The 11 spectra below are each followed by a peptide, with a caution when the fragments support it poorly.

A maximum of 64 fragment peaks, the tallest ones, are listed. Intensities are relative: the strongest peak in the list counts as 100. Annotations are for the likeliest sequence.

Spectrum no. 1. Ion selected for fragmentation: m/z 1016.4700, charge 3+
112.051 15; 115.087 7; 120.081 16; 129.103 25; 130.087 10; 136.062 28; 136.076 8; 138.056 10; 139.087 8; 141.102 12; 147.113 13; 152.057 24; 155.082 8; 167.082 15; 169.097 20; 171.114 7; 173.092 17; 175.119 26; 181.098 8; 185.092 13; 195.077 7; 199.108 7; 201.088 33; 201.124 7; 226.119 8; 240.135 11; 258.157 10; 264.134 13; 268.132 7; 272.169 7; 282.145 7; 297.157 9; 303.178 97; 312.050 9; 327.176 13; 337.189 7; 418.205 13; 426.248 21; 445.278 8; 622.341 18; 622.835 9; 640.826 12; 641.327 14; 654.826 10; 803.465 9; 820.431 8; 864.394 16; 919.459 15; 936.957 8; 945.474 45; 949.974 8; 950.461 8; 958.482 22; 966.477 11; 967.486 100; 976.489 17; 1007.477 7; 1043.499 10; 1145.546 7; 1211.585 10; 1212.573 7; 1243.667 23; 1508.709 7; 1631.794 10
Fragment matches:
  129.103 y_1-H2O
  130.087 y_1-NH3
  136.076 imm(Y)
  147.113 y_1
  445.278 y_4
  622.341 y_13++
  803.465 y_8
  820.431 y_17++
  1043.499 b_10-H3PO4
  1243.667 y_13
Sequence: AS(+79.97)PSRPNSTYVS(+79.97)PPTTPGTGQSSAINALK picked at isotope +1
Reliability: long shot
Lower-ranked matches: ASPSRPNS(+79.97)TYVS(+79.97)PPTTPGTGQSSAINALK picked at isotope +1, long shot; ASPS(+79.97)RPNSTYVS(+79.97)PPTTPGTGQSSAINALK picked at isotope +1, long shot; ASPSRPNST(+79.97)YVS(+79.97)PPTTPGTGQSSAINALK picked at isotope +1, long shot
These differ only in where the modification sits.

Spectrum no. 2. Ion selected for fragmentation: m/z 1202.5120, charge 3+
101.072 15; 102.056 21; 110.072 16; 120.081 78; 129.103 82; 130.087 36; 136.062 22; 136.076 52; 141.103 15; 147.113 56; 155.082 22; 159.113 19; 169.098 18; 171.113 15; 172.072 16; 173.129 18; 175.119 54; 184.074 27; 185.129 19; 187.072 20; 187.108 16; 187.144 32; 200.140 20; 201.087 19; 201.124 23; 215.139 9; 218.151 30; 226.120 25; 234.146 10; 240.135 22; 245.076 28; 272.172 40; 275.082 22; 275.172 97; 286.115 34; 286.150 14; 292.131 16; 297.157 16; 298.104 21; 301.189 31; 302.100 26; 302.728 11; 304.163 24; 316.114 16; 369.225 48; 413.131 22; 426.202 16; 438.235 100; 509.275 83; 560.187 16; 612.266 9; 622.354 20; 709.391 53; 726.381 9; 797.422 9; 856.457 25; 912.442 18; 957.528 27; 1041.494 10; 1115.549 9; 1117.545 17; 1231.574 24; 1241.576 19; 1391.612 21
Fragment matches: no assignments
Sequence: no confident match

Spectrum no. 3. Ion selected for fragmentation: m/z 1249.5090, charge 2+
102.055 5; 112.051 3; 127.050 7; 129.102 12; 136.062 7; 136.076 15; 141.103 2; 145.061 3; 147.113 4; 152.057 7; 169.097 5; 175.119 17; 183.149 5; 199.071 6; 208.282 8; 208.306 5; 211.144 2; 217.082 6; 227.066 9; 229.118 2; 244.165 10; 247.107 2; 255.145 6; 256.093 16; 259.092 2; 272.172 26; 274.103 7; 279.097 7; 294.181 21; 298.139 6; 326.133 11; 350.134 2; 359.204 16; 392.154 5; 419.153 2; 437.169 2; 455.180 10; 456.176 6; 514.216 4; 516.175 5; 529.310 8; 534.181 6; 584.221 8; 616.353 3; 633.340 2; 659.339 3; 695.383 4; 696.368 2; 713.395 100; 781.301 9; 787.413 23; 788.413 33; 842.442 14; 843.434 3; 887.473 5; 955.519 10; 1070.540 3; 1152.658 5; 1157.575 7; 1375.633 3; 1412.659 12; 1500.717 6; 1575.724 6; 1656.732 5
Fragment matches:
  102.055 imm(E)
  127.050 b_2-H2O
  136.076 imm(Y)
  145.061 b_2
  175.119 y_1
  199.071 int. SE-H2O
  217.082 int. SE
  229.118 int. DL
  255.145 y_2-NH3
  256.093 b_3-H2O
  272.172 y_2
  274.103 b_3
  279.097 int. YD
  350.134 int. EYG
  359.204 y_3
  419.153 b_4-H2O
  437.169 b_4
  529.310 y_5
  534.181 b_5-H2O
  695.383 y_7-H2O
  696.368 y_7-NH3
  713.395 y_7
  842.442 y_8
  955.519 y_9
  1070.540 y_10
  1157.575 y_11
  1412.659 y_14-H3PO4
  1575.724 y_15-H3PO4
Sequence: GSEYDGSEYGS(+79.97)ESDLEPSGLSPR
Reliability: very likely
Lower-ranked matches: GSEYDGSEYGSES(+79.97)DLEPSGLSPR, long shot
These differ only in where the modification sits.

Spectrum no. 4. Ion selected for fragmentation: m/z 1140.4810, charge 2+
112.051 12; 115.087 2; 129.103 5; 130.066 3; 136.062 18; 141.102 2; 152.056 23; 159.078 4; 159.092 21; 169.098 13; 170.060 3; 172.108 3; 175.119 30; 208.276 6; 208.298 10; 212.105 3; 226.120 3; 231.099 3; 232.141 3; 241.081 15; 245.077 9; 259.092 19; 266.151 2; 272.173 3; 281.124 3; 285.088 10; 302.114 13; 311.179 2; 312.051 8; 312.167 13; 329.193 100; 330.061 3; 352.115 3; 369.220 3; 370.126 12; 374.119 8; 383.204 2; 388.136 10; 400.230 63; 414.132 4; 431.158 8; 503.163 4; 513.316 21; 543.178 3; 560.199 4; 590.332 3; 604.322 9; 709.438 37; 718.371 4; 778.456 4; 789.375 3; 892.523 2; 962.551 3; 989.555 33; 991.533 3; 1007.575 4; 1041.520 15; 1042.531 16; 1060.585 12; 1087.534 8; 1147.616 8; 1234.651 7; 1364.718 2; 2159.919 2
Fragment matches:
  141.102 int. AP-CO
  159.078 int. SA
  159.092 imm(W)
  169.098 int. AP
  175.119 y_1
  212.105 int. PN
  226.120 int. APG
  231.099 int. EE-CO
  232.141 y_2
  241.081 int. EE-H2O
  245.077 int. DE
  259.092 int. EE
  302.114 b_2
  312.167 y_3-NH3
  329.193 y_3
  370.126 int. EEE-H2O
  374.119 int. DEE
  383.204 y_4-NH3
  388.136 int. EEE
  400.230 y_4
  431.158 b_3
  503.163 int. DEEE
  513.316 y_5
  560.199 b_4
  709.438 y_7
  778.456 y_8-H3PO4
  989.555 y_10-H3PO4
  1060.585 y_11-H3PO4
  1087.534 y_10
  1147.616 y_12-H3PO4
  1234.651 y_13-H3PO4
Sequence: WDEEEEESSAPNS(+79.97)PVLAPGR picked at isotope +1
Reliability: near certain
Lower-ranked matches: nothing close

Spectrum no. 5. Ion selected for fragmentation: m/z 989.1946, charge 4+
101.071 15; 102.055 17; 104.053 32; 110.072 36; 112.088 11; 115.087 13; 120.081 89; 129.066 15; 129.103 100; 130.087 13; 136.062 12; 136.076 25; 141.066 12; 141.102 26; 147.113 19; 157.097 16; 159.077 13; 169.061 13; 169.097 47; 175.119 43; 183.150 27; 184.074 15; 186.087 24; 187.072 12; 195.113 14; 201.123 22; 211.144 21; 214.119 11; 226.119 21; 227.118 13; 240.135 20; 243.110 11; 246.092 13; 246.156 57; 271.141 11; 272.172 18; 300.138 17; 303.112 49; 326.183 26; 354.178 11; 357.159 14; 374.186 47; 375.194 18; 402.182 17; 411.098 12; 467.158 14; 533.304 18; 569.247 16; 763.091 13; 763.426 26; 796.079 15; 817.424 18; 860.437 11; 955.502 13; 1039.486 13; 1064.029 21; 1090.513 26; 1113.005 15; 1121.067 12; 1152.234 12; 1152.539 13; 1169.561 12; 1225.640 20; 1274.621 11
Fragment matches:
  101.071 imm(Q)
  102.055 imm(E)
  104.053 imm(M)
  110.072 imm(H)
  112.088 imm(R-NH3)
  120.081 imm(F)
  175.119 y_1
  214.119 int. GVG
  243.110 int. GQG
  246.092 b_3
  246.156 y_2
  303.112 b_4
  374.186 a_5
  375.194 y_3
  402.182 b_5
  569.247 b_7-H2O
  1039.486 y_17++
  1064.029 y_18-H3PO4++
  1113.005 y_18++
  1169.561 y_19++
  1225.640 y_21-H3PO4++
  1274.621 y_21++
Sequence: GGMGVGQGEDGTDDEPLLFAMS(+79.97)ELERPSRHSLEEAR picked at isotope +1
Reliability: toss-up
Lower-ranked matches: GGMGVGQGEDGTDDEPLLFAMSELERPSRHS(+79.97)LEEAR picked at isotope +1, long shot; GGMGVGQGEDGTDDEPLLFAMSELERPS(+79.97)RHSLEEAR picked at isotope +1, long shot
These differ only in where the modification sits.

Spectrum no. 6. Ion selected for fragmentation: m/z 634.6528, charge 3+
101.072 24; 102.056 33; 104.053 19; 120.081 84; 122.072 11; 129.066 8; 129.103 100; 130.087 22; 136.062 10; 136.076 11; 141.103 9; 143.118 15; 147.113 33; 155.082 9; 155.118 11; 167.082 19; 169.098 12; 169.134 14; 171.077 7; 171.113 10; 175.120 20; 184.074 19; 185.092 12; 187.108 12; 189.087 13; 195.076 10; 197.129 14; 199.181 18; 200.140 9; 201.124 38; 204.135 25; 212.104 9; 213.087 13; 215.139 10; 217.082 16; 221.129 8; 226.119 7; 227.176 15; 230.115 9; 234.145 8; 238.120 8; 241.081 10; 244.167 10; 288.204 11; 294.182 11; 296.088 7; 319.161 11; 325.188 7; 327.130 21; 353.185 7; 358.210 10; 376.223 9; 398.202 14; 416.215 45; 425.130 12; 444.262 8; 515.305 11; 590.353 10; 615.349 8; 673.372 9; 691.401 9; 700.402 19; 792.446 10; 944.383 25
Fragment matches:
  101.072 imm(Q)
  120.081 imm(F)
  129.103 y_1-H2O
  130.087 y_1-NH3
  147.113 y_1
  201.124 a_2
  358.210 y_3-H2O
  376.223 y_3
  590.353 y_5
  691.401 y_6
  792.446 y_7
Sequence: DLPS(+79.97)PATTVFTTTIQTK picked at isotope +1
Reliability: toss-up
Lower-ranked matches: DLPSPATT(+79.97)VFTTTIQTK picked at isotope +1, long shot; DLPSPAT(+79.97)TVFTTTIQTK picked at isotope +1, long shot
These differ only in where the modification sits.

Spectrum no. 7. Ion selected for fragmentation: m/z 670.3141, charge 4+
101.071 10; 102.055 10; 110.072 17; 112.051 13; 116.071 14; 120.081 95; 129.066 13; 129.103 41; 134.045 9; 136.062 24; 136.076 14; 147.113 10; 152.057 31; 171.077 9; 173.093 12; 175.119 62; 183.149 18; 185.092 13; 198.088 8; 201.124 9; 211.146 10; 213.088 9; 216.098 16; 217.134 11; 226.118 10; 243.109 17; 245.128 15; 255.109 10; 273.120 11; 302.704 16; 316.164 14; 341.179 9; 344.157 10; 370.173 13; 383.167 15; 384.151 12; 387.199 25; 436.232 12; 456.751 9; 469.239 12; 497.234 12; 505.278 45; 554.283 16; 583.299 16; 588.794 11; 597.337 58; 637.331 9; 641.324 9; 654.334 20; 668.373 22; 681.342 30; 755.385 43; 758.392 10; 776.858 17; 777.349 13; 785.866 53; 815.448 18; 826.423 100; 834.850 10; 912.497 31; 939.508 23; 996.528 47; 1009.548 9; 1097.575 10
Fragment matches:
  120.081 imm(F)
  175.119 y_1
  198.088 int. AGS-H2O
  216.098 int. AGS
  226.118 int. AGP
  273.120 y_2-NH3
  316.164 int. PFA
  370.173 y_3-NH3
  387.199 y_3
  456.751 y_8++
  505.278 y_9++
  554.283 b_5-H2O
  597.337 y_5
  641.324 b_14-H3PO4++
  668.373 y_6
  785.866 b_17-H3PO4++
  815.448 y_7
  834.850 b_17++
  912.497 y_8
  1009.548 y_9
Sequence: RGSRDAGPLS(+79.97)AGSSSSDPPFAPIPDR picked at isotope +1
Reliability: toss-up
Lower-ranked matches: RGS(+79.97)RDAGPLSAGSSSSDPPFAPIPDR picked at isotope +1, long shot
These differ only in where the modification sits.

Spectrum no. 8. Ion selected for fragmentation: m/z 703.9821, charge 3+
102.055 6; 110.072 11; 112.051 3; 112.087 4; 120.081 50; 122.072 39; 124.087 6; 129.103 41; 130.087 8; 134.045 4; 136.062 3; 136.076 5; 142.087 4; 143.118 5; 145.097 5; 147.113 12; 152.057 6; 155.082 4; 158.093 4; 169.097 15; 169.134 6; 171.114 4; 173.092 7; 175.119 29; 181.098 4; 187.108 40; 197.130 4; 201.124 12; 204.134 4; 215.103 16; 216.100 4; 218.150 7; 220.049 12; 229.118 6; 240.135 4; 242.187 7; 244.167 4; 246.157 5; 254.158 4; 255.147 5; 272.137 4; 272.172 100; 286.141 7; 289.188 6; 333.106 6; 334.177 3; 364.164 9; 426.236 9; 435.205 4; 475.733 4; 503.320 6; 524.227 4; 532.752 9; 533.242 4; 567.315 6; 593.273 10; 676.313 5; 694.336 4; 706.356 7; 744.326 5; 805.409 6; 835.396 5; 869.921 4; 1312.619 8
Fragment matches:
  102.055 imm(E)
  112.087 imm(R-NH3)
  120.081 imm(F)
  136.076 imm(Y)
  158.093 y_1-NH3
  169.097 b_2-H2O
  175.119 y_1
  187.108 b_2
  201.124 int. TV
  229.118 int. VE
  255.147 y_2-NH3
  272.137 int. RD
  272.172 y_2
  334.177 b_3
  706.356 b_6
  835.396 b_15++
Sequence: VSFRDTVEDISAYDAS(+79.97)PR picked at isotope +2
Reliability: long shot
Lower-ranked matches: VSFRDTVEDISAY(+79.97)DASPR picked at isotope +2, long shot; VSFRDTVEDIS(+79.97)AYDASPR picked at isotope +2, long shot
These differ only in where the modification sits.

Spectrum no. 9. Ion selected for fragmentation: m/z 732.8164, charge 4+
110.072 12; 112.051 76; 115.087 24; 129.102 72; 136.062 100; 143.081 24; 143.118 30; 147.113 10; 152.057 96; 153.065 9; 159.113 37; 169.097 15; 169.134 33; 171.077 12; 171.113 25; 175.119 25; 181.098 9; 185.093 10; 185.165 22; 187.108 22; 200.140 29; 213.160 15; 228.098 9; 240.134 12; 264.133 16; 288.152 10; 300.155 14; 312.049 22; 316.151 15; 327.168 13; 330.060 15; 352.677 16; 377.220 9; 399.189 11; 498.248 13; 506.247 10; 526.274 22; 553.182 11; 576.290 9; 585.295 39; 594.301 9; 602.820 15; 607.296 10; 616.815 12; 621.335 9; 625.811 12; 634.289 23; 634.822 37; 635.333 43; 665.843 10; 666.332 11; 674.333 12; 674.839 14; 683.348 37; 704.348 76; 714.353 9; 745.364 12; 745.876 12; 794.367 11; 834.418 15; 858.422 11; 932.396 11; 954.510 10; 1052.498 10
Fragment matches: no assignments
Sequence: no reliable match

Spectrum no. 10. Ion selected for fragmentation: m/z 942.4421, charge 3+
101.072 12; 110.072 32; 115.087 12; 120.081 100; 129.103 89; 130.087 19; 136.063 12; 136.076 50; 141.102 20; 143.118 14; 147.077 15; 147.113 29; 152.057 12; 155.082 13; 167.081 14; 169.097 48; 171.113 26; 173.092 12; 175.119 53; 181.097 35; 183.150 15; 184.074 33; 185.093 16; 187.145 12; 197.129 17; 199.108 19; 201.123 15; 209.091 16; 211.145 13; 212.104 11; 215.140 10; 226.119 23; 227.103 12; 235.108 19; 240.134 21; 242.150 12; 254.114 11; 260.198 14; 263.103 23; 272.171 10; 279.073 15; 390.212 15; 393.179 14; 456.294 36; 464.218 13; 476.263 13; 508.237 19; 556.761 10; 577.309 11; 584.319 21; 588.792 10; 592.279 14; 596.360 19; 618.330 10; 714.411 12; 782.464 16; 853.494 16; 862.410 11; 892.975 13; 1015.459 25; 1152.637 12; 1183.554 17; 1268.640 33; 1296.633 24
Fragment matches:
  110.072 imm(H)
  120.081 imm(F)
  169.097 b_2-H2O
  175.119 y_1
  456.294 y_4
  508.237 b_9++
  556.761 b_10++
  592.279 b_11++
  596.360 y_6-H3PO4
  853.494 y_9-H3PO4
  862.410 y_8-H2O
  1015.459 b_9
  1152.637 y_12-H3PO4
  1183.554 b_11
  1268.640 a_12
  1296.633 b_12
Sequence: SVHDRDSAFPALPT(+79.97)PTTASVAS(+79.97)PLAR picked at isotope +1
Reliability: likely
Lower-ranked matches: nothing close

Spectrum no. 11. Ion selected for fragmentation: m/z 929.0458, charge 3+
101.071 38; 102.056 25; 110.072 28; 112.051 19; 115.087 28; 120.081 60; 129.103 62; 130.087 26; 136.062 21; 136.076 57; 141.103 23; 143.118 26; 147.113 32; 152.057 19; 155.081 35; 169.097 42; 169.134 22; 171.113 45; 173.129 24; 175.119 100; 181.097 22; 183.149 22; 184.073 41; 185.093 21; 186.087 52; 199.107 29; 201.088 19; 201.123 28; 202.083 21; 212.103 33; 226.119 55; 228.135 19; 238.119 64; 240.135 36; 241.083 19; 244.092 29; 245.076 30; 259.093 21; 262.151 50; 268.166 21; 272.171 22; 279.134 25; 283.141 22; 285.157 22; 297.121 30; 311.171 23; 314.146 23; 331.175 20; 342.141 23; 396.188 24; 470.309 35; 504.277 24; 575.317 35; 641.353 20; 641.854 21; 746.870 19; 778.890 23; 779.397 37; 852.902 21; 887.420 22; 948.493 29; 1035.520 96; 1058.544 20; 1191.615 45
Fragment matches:
  101.071 a_2
  102.056 imm(E)
  110.072 imm(H)
  136.076 imm(Y)
  175.119 y_1
  244.092 b_3
  470.309 y_4
  746.870 y_14-H3PO4++
  852.902 y_16-H3PO4++
  1058.544 y_10
Sequence: AGDEEEALS(+79.97)PDS(+79.97)LDHGSSYGHPVVR picked at isotope +1
Reliability: likely
Lower-ranked matches: nothing close

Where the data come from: This one is from Neurospora crassa. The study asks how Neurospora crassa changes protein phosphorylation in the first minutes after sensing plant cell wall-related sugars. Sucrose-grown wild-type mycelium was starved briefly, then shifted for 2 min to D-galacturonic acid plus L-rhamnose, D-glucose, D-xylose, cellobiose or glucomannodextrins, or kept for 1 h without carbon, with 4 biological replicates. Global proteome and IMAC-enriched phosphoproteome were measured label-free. Peptides were generated by digestion with trypsin. Source instrument: Q Exactive.